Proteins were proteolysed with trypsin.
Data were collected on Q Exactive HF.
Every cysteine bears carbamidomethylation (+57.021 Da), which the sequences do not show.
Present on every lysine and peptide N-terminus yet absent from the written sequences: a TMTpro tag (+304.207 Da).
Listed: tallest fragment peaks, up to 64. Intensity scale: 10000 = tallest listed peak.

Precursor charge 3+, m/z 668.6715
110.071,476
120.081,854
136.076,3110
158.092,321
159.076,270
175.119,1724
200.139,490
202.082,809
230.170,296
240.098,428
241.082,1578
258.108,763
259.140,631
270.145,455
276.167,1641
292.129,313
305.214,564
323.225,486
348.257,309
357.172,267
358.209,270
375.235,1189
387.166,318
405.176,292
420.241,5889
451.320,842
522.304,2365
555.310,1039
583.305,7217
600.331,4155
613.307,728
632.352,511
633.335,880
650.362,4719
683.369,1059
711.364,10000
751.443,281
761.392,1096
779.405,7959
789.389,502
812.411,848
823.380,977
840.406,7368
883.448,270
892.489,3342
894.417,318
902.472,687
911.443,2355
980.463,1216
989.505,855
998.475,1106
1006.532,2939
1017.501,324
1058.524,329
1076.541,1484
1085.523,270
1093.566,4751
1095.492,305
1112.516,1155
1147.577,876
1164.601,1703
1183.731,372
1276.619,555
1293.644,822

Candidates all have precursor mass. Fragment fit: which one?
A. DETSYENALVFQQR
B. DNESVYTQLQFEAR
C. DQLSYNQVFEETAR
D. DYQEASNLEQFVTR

Option D.

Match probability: 0.99
Fragment annotation: 120.081 Imm-F; 136.076 Imm-Y; 158.092 y1-NH3; 159.076 int AS; 175.119 y1; 202.082 int SN; 240.098 int QE-H2O; 258.108 int QE; 259.140 y2-NH3; 276.167 y2; 292.129 int YQ; 305.214 cleaved tag; 358.209 y3-NH3; 375.235 y3; 387.166 int EQF-H2O; 405.176 int EQF; 420.241 b1; 522.304 y4; 555.310 a2; 583.305 b2; 632.352 y5-H2O; 633.335 y5-NH3; 650.362 y5; 683.369 a3; 711.364 b3; 761.392 y6-H2O; 779.405 y6; 812.411 a4; 823.380 b4-NH3; 840.406 b4; 883.448 a5; 892.489 y7; 894.417 b5-NH3; 911.443 b5; 980.463 b6-H2O; 989.505 y8-NH3; 998.475 b6; 1006.532 y8; 1076.541 y9-NH3; 1093.566 y9; 1095.492 b7-NH3; 1112.516 b7; 1147.577 y10-NH3; 1164.601 y10; 1276.619 y11-NH3; 1293.644 y11